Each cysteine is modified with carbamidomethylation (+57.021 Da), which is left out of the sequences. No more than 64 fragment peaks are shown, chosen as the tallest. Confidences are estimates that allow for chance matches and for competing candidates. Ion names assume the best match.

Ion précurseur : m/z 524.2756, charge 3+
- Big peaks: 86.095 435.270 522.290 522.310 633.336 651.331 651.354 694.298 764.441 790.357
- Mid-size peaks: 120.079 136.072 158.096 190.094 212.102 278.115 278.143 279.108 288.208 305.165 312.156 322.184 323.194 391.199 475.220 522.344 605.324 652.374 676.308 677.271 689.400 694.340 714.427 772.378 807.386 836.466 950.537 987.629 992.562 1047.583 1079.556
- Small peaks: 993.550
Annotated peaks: 86.095 (imm L/I) | 120.079 (imm F) | 278.115 (b2) | 305.165 (y2-NH3) | 322.184 (y2) | 391.199 (b3) | 435.270 (y3) | 475.220 (b4-NH3) | 522.310 (y4) | 633.336 (y5-H2O) | 651.354 (y5) | 677.271 (b6-NH3) | 694.298 (b6) | 764.441 (y6) | 790.357 (b7-NH3) | 807.386 (b7) | 1079.556 (y9)
Potential peptides:
#1 YNLTSDIIESIFR (99%)
Chemical formula: C71H111N17O23
Calculated mass: 1569.8039 Da
Backbone bonds with an ion: 9 of 12
Measured neutral mass: 1569.805 Da
Stretches of unproven order: Y1-N2, S5-D6, F12-R13

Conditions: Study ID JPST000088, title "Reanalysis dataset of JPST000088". Sampled organism(s): Homo sapiens. The sample was digested using trypsin. Which instrument? TripleTOF 5600.